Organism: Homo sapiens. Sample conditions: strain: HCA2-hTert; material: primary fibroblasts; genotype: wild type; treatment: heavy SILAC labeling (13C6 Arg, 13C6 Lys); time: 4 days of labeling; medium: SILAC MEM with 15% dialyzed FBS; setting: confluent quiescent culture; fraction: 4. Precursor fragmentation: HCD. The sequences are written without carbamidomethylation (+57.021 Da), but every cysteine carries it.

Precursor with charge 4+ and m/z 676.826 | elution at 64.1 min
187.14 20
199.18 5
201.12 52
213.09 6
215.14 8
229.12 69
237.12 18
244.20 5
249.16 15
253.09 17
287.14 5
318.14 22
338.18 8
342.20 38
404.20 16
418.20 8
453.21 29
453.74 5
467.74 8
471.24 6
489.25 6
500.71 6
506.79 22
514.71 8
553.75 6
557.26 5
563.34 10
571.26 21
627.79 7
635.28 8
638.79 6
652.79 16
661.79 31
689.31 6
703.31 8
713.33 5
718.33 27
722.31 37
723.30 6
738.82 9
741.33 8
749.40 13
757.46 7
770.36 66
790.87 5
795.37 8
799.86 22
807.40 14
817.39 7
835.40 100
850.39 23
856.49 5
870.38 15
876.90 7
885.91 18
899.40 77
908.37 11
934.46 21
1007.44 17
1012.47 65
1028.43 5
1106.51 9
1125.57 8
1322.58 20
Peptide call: SLHDPDGLVATYISEVHEHDGHLY
Match confidence: 99%
Elemental formula: C120H174N32O40; Calculated mass: 2703.2565 Da; From protein: Adipocyte plasma membrane-associated protein (APMAP, Q9HDC9); Location: 376-399; Residues the ladder does not order: S1-L2, P5-G7, S14-E15, H19-D20, G21-Y24
Marked peaks:
| m/z | ion |
|---|---|
| 489.25 | y4 |
| 741.33 | y6 |
| 870.38 | y7 |
| 1007.44 | y8 |
| 1106.51 | y9 |
| 553.75 | y9²⁺ |
| 1322.58 | y11 |
| 661.79 | y11²⁺ |
| 718.33 | y12²⁺ |
| 799.86 | y13²⁺ |
| 850.39 | y14²⁺ |
| 885.91 | y15²⁺ |
| 201.12 | b2 |
| 338.18 | b3 |
| 453.21 | b4 |
| 722.31 | b7 |
| 835.40 | b8 |
| 418.20 | b8²⁺ |
| 934.46 | b9 |
| 467.74 | b9²⁺ |
| 652.79 | y11-H2O²⁺ |
| 876.90 | y15-H2O²⁺ |
| 817.39 | b8-H2O |
| 807.40 | a8 |
| 213.09 | internal-DP |
| 253.09 | internal-HD |
Further peaks fit a co-eluting peptide: DLLLEGFNNYR, charge 2, m/z 677.35; its peaks: b2 229.12, b3 342.20, y6 770.36, y7 899.40, y9 1125.57